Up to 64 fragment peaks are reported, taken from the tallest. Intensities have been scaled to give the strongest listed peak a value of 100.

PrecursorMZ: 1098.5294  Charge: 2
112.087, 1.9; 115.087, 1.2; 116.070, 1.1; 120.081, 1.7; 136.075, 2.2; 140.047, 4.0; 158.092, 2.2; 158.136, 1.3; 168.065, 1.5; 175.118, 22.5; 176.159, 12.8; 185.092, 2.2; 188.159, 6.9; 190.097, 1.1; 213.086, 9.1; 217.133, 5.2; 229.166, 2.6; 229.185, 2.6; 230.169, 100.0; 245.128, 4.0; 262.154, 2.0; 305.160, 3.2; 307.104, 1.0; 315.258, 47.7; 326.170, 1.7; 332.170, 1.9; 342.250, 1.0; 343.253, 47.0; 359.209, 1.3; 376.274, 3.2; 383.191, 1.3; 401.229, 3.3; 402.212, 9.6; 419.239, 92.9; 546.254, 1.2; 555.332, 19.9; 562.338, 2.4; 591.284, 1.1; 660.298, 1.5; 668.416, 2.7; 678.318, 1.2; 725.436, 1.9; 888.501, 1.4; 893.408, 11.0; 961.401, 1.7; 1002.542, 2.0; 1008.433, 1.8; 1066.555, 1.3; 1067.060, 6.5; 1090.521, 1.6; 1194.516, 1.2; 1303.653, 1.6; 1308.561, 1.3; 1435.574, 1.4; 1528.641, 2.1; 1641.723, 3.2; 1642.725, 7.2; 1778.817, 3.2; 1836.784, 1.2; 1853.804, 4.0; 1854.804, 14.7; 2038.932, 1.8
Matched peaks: 175.118: y1, 419.239: y3, 591.284: y5, 678.318: y6, 893.408: y8, 1008.433: y9, 1194.516: y10, 1308.561: y11, 1528.641: y13, 1641.723: y14, 1853.804: y16, 343.253: b1, 555.332: b3, 668.416: b4, 725.436: b5, 888.501: b6, 1002.542: b7, 1303.653: b9, 158.092: y1-NH3, 305.160: y2-NH3, 401.229: y3-H2O, 402.212: y3-NH3, 1836.784: y16-NH3, 315.258: a1, 185.092: internal PD-CO, 213.086: internal PD, 217.133: internal PF-CO, 245.128: internal PF, 326.170: internal PDI, 383.191: internal PDIG, 546.254: internal PDIGY, 660.298: internal PDIGYN, 112.087: immonium R-NH3, 120.081: immonium F, 136.075: immonium Y, 230.169: intact tag
Candidate sequences: {"(tmt)-IPDIGYNWDTNSGDPFR": "high"}
Mods: a TMT 6/10/11-plex tag on the N-terminus; Explained intensity: 83%; Precursor neutral mass: 2195.044 Da

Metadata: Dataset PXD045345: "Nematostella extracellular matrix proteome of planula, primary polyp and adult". Source organism: Nematostella vectensis. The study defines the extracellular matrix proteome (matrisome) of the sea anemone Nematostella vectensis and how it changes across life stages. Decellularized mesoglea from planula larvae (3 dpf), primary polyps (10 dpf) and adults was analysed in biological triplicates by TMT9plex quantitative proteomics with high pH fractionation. Recorded for this sample: material: decellularized mesoglea (extracellular matrix). Digest: trypsin. For these measurements the instrument was Q Exactive.